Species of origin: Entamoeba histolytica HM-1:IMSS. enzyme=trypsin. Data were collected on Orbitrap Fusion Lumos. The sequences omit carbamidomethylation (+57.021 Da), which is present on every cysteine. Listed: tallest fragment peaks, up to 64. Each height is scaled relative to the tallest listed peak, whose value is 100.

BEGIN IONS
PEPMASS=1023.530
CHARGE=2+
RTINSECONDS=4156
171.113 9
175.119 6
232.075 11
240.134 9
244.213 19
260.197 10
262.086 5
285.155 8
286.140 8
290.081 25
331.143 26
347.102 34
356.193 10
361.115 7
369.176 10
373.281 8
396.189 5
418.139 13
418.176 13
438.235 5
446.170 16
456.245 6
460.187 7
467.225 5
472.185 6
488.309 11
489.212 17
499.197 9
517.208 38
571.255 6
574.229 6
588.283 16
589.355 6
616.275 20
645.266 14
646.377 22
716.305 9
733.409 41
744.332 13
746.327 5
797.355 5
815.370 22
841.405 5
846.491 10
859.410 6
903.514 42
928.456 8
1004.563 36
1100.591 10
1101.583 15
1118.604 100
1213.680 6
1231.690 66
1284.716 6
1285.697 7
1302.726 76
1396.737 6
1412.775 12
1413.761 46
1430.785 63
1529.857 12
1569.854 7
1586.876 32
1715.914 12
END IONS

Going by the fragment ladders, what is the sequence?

The precursor at m/z 1023.530 with charge 2+ has a neutral mass of 2045.045 Da.

Reading from the C-terminal end, the y series starts at water plus a proton (19.018):
y2 260.197: +241.179 = possibly K + L/I (order not shown)
y3 373.281: +113.084 = L/I
y4 488.309: +115.028 = D
y5 589.355: +101.046 = T
y6 646.377: +57.022 = G
y7 733.409: +87.032 = S
y8 846.491: +113.082 = L/I
y9 903.514: +57.023 = G
y10 1004.563: +101.049 = T
y11 1118.604: +114.041 = N
y12 1231.690: +113.086 = L/I
y13 1302.726: +71.036 = A
y14 1430.785: +128.059 = Q
y15 1529.857: +99.072 = V
y16 1586.876: +57.019 = G
y17 1715.914: +129.038 = E
Step from the last y ion to MH+: 330.14 = a stretch that the mass alone does not identify

b ions: N-terminus first, starting mass one proton (1.007):
b2 171.113: +170.106 = possibly A + V, or G + L/I (order not shown)
b3 331.143: +160.030 = C(+57.02)
b4 460.187: +129.044 = E
b5 517.208: +57.021 = G
b6 616.275: +99.067 = V
b7 744.332: +128.057 = Q
b8 815.370: +71.038 = A
b9 928.456: +113.086 = L/I

From these steps alone: [170.106 Da]CEGVQALNTGLSGTDL[241.179 Da]. Any L could be I.

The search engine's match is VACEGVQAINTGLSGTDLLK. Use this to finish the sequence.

170.106 Da is VA, whose residues add up to 170.106.
241.179 Da is LK, whose residues add up to 241.179.
The whole peptide comes to 2045.046 Da, against 2045.045 measured.

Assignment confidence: 0.99
Peak identities: 171.113: b2; 232.075: int. AC; 260.197: y2; 262.086: int. CE-CO; 285.155: int. GVQ; 286.140: int. EGV; 290.081: int. CE; 331.143: b3; 347.102: int. CEG; 356.193: int. GVQA; 361.115: int. ACE; 373.281: y3; 418.139: int. ACEG; 446.170: int. CEGV; 460.187: b4; 488.309: y4; 489.212: a5; 499.197: b5-H2O; 517.208: b5; 588.283: a6; 589.355: y5; 616.275: b6; 646.377: y6; 733.409: y7; 744.332: b7; 797.355: b8-H2O; 815.370: b8; 846.491: y8; 903.514: y9; 928.456: b9; 1004.563: y10; 1100.591: y11-H2O; 1101.583: y11-NH3; 1118.604: y11; 1213.680: y12-H2O; 1231.690: y12; 1284.716: y13-H2O; 1285.697: y13-NH3; 1302.726: y13; 1412.775: y14-H2O; 1413.761: y14-NH3; 1430.785: y14; 1529.857: y15; 1569.854: y16-NH3; 1586.876: y16; 1715.914: y17